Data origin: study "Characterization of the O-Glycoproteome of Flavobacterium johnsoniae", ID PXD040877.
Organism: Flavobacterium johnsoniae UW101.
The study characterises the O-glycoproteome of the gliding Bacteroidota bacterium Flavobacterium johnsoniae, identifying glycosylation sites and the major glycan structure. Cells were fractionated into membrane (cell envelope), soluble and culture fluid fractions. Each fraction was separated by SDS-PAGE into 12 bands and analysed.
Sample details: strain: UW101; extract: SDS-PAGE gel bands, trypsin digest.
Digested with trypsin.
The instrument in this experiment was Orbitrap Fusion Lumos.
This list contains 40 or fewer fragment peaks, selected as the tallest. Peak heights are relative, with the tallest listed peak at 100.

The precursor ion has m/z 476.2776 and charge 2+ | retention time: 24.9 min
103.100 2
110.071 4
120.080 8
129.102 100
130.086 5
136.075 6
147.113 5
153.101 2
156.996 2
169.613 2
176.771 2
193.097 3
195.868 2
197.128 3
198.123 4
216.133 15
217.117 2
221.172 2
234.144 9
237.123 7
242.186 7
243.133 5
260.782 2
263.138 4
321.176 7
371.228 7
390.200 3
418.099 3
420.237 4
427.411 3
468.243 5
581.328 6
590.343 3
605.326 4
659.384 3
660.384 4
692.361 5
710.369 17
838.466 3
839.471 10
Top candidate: LKEIFSKS
Probability: 99%
PTMs: none
Mass error: -3.2 ppm
Intensity explained: 32%
Cleavages seen: 6 of 7
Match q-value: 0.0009
Organism: Flavobacterium johnsoniae
Fragment assignments: imm F at 120.080, y2-H2O at 216.133, y2-NH3 at 217.117, y2 at 234.144, b2 at 242.186, y3 at 321.176, b3 at 371.228, internal EIF at 390.200, y4 at 468.243, y5 at 581.328, y6-H2O at 692.361, y6 at 710.369, y7 at 838.466